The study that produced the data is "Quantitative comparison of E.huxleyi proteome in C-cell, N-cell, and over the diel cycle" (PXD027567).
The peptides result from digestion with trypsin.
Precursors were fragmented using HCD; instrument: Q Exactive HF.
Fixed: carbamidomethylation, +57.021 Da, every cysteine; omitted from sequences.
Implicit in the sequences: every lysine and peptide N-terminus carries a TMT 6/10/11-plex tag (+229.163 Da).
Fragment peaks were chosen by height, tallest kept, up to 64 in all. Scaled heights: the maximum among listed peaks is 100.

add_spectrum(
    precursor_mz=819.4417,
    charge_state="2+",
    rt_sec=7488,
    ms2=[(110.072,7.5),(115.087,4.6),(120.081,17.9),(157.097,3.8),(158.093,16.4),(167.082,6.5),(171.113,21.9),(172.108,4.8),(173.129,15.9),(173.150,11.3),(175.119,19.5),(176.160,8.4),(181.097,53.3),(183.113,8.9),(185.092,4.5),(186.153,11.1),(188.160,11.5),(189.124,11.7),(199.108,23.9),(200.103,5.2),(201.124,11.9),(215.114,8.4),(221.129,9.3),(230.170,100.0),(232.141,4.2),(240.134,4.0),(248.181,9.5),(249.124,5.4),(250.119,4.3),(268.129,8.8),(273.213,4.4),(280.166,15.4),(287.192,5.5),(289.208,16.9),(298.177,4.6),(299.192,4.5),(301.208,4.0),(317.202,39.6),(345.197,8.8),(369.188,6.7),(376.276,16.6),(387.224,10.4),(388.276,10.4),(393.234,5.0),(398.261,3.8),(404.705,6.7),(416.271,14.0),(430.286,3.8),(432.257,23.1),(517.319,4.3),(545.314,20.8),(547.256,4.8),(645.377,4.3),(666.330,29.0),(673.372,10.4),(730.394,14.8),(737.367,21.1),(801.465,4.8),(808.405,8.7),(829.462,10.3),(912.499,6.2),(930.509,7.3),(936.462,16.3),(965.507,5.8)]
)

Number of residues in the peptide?
13 residues in total.

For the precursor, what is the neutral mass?
The neutral mass is 1636.869 Da, from (m/z − 1.00728) × 2.

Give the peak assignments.
120.08	immonium F
158.09	y1-NH3
175.12	y1
215.11	y2-NH3
230.17	whole tag
232.14	y2
289.21	a1
317.20	b1
388.28	a2
398.26	b2-H2O
416.27	b2
432.26	y4
517.32	a3
545.31	b3
645.38	a4
673.37	b4
730.39	b5
801.47	a6
829.46	b6
912.50	b7-H2O
930.51	b7
965.51	y9

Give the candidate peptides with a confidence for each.
SVEQGVTFESLGR
Confidence: secure, 99%

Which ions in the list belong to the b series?
b1, b2, b3, b4, b5, b6 and b7.

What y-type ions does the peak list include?
y1, y2, y4 and y9.

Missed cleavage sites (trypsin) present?
Missed sites: 0.